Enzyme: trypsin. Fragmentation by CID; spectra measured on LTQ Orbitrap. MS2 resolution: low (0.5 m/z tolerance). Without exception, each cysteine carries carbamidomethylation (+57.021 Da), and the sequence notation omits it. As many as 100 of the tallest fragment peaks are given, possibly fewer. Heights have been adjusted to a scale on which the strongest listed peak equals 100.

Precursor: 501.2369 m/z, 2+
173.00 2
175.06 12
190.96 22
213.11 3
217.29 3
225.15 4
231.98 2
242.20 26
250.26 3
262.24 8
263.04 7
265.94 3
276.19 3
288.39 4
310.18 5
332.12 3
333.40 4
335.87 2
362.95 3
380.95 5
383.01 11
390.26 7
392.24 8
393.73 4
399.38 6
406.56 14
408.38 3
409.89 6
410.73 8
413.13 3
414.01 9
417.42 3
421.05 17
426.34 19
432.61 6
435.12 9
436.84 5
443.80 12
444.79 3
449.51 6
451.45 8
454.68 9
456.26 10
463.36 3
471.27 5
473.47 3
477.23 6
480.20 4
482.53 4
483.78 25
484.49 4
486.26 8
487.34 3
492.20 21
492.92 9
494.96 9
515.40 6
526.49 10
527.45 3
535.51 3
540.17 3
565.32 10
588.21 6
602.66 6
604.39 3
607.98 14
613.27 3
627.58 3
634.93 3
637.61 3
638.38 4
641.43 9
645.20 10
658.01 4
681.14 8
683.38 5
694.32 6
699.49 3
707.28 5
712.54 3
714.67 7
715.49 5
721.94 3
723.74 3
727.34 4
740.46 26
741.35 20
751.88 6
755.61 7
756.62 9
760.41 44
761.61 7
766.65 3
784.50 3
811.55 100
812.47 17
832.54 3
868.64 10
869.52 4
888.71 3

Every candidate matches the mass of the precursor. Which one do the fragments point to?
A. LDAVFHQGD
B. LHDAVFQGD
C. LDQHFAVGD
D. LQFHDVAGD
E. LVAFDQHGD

It is D, LQFHDVAGD.

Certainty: 0.99
Marked peaks: 225.15 [b2-NH3] | 242.20 [b2] | 262.24 [y3] | 492.20 [prec-H2O++] | 526.49 [b4] | 527.45 [b4 iso1] | 641.43 [b5] | 740.46 [b6] | 760.41 [y7] | 811.55 [b7] | 812.47 [b7 iso1] | 868.64 [b8] | 869.52 [b8 iso1]